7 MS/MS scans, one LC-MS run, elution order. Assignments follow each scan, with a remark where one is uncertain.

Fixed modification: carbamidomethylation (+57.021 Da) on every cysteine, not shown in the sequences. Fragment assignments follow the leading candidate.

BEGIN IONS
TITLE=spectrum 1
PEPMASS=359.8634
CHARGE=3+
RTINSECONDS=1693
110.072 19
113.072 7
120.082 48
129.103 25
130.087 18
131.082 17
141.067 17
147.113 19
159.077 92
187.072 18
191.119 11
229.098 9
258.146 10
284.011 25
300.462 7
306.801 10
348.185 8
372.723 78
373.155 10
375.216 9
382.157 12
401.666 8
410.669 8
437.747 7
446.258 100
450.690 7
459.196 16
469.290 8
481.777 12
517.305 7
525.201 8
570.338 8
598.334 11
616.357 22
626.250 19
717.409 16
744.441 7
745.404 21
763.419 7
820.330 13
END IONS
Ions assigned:
120.082 → immonium F
129.103 → y1-H2O
130.087 → y1-NH3
147.113 → y1
159.077 → a2
187.072 → b2
258.146 → y2-H2O
372.723 → y6²⁺
375.216 → int. FAR
437.747 → y7-NH3²⁺
446.258 → y7²⁺
469.290 → int. ARIQ
481.777 → y8²⁺
517.305 → y4
744.441 → y6
Interpretation: DAFARIQEK, probability 0.99

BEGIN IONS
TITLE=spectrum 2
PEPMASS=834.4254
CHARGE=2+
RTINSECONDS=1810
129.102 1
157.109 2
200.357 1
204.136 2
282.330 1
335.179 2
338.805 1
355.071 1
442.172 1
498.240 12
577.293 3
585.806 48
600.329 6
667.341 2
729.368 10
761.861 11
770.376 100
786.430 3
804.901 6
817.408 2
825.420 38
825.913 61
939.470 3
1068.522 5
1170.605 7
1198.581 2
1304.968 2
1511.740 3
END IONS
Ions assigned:
129.102 → y1-H2O
204.136 → y2
335.179 → y3
498.240 → y4
577.293 → b9-NH3²⁺
585.806 → b9²⁺
600.329 → b4
667.341 → b10²⁺
729.368 → b5
825.420 → parent-H2O²⁺
825.913 → parent-NH3²⁺
939.470 → y8
1068.522 → y9
1170.605 → b9
1511.740 → y12
Interpretation: RKWEEGRIDYMGK, probability 0.99

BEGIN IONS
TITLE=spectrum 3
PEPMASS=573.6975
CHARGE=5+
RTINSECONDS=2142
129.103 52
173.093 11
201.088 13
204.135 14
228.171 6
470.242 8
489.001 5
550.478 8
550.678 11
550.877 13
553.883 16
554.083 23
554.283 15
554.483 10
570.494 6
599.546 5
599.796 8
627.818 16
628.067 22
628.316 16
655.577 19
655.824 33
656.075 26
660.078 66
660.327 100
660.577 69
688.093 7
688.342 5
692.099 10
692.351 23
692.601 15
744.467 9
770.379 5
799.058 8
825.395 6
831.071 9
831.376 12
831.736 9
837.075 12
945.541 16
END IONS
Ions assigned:
129.103 → y1-H2O
204.135 → y2
228.171 → b2
470.242 → y8²⁺
553.883 → y22⁵⁺
554.083 → y22⁵⁺ isotope
554.283 → y22⁵⁺ 2nd isotope
554.483 → y22⁵⁺ 3rd isotope
799.058 → y19³⁺
Interpretation: VKELSPEEERRKWEEGRIDYMGK, probability 0.60

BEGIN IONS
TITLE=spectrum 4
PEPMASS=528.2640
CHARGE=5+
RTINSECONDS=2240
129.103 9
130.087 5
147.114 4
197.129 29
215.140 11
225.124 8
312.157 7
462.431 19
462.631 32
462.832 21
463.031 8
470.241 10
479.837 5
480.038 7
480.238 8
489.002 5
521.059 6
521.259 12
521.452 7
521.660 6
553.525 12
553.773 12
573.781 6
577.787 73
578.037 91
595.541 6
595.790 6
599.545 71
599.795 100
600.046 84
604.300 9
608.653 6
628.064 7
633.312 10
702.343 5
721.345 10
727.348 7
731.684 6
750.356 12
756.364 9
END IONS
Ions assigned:
129.103 → y1-H2O
130.087 → y1-NH3
147.114 → y1
215.140 → a2
225.124 → b2-H2O
312.157 → b3-H2O
462.431 → y18⁵⁺
462.631 → y18⁵⁺ isotope
462.832 → y18⁵⁺ 2nd isotope
463.031 → y18⁵⁺ 3rd isotope
470.241 → y8²⁺
479.837 → y19⁵⁺
480.038 → y19⁵⁺ isotope
480.238 → y19⁵⁺ 2nd isotope
608.653 → y14³⁺
756.364 → y12²⁺
Interpretation: ELSPEEERRKWEEGRIDYMGK, probability 0.60

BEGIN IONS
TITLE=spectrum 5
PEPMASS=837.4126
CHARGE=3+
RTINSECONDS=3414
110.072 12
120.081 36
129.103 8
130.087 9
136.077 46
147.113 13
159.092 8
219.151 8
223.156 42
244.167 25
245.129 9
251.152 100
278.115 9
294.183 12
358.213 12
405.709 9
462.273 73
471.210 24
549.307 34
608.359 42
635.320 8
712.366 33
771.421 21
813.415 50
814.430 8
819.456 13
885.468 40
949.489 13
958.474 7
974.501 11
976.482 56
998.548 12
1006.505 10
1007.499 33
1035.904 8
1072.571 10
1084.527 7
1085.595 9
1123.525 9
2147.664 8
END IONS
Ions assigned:
110.072 → immonium H
120.081 → immonium F
129.103 → y1-H2O
130.087 → y1-NH3
136.077 → immonium Y
147.113 → y1
223.156 → a2
245.129 → int. PF
251.152 → b2
278.115 → int. YN
294.183 → y2
358.213 → int. LPF
462.273 → y4
549.307 → y5
608.359 → b5
635.320 → b11-NH3²⁺
712.366 → y6
771.421 → b6
813.415 → y7
885.468 → b7
958.474 → y8-H2O
976.482 → y8
998.548 → b8
1085.595 → b9
1123.525 → y9
Interpretation: HLPFIYNLSSNTM[Oxidation]YTYSPAFK, probability 0.99

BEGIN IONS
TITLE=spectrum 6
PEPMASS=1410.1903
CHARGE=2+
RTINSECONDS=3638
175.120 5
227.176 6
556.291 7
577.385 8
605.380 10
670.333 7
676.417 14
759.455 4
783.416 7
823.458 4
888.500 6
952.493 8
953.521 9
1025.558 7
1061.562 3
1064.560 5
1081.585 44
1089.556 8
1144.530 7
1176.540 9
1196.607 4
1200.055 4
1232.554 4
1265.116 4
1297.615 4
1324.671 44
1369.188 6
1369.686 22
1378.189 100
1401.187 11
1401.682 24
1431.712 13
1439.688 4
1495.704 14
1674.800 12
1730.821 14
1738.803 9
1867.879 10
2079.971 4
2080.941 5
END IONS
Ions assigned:
175.120 → y1
227.176 → b2
556.291 → y4
577.385 → a5
605.380 → b5
670.333 → y5
676.417 → b6
759.455 → b7-CH4SO
783.416 → y6
823.458 → b7
888.500 → b8-CH4SO
952.493 → b8
953.521 → y8
1025.558 → b9-CH4SO
1061.562 → a9
1064.560 → y9-NH3
1081.585 → y9
1089.556 → b9
1144.530 → y21-CH4SO²⁺
1176.540 → y21²⁺
1196.607 → y10
1324.671 → y12
1378.189 → parent-CH4SO²⁺
1401.187 → parent-H2O²⁺
1401.682 → parent-NH3²⁺
1431.712 → b13-CH4SO
1439.688 → y13
1495.704 → b13
1674.800 → b16-CH4SO
1730.821 → y16
1738.803 → b16
1867.879 → y17
2079.971 → y19-CH4SO
Interpretation: LLLQHAM[Oxidation]EHGSFDGADQGLLNSFFR, probability 0.99

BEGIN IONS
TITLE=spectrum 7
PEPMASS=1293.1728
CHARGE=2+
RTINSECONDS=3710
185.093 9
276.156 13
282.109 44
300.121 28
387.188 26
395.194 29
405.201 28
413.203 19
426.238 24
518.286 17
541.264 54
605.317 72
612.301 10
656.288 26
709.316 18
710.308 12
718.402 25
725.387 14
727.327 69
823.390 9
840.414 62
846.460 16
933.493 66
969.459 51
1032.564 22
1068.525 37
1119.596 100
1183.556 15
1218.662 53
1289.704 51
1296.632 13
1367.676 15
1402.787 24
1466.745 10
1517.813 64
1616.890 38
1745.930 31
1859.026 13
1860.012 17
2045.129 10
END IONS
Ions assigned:
185.093 → a2
276.156 → y2
282.109 → b3-H2O
300.121 → b3
387.188 → y3-H2O
395.194 → b4-H2O
405.201 → y3
413.203 → b4
426.238 → int. PSLQ
518.286 → y4
541.264 → b5
605.317 → y5
612.301 → int. PSLQDA
656.288 → b6
709.316 → b7-H2O
710.308 → b7-NH3
718.402 → y6
727.327 → b7
823.390 → b8-NH3
840.414 → b8
846.460 → y7
933.493 → y8
969.459 → b9
1032.564 → y9
1068.525 → b10
1119.596 → y10
1183.556 → b11
1218.662 → y11
1289.704 → y12
1296.632 → b12
1367.676 → b13
1402.787 → y13
1466.745 → b14
1517.813 → y14
1616.890 → y15
1745.930 → y16
1859.026 → y17
Interpretation: DPSLQDALEVDLAVSVSQISIEEK, probability 0.99

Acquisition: The sample analysed here came from Homo sapiens. The enzyme used for digestion was trypsin. MS2 fragmentation method: HCD.